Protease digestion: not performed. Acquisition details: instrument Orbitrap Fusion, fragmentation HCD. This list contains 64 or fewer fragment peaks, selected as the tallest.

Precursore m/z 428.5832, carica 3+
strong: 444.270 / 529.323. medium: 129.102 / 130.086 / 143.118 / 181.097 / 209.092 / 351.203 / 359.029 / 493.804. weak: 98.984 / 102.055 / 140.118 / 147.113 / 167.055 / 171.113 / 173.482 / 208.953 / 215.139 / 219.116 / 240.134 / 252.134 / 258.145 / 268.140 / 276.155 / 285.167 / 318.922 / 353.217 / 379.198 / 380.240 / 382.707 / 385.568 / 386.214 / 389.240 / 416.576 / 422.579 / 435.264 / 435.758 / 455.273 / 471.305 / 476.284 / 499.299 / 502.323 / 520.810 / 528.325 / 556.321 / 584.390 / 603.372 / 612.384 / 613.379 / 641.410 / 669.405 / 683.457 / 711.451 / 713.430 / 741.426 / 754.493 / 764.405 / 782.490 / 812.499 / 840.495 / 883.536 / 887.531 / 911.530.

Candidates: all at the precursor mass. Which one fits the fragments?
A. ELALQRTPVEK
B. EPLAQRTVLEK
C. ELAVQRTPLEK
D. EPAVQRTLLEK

D
Matches (b and y ions) = 2 for A, 4 for B, 3 for C and 10 for D.

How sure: very strong, 99%
Fragment matches:
102.055 → a1
129.102 → y1-H2O
130.086 → y1-NH3
143.118 → int(AV-CO)
147.113 → y1
171.113 → int(AV)
209.092 → b2-H2O
215.139 → int(TL)
258.145 → y2-H2O
276.155 → y2
285.167 → int(QR)
353.217 → y9^3
379.198 → b4-H2O
380.240 → y6^2
382.707 → b7-H2O^2
385.568 → y10^3
386.214 → int(QRT)
389.240 → y3
422.579 → precursor-H2O^3
435.264 → y7-H2O^2
435.758 → y7-NH3^2
444.270 → y7^2
455.273 → int(AVQR)
493.804 → y8^2
499.299 → int(QRTL)
502.323 → y4
520.810 → y9-NH3^2
529.323 → y9^2
603.372 → y5
764.405 → b7-H2O
887.531 → y7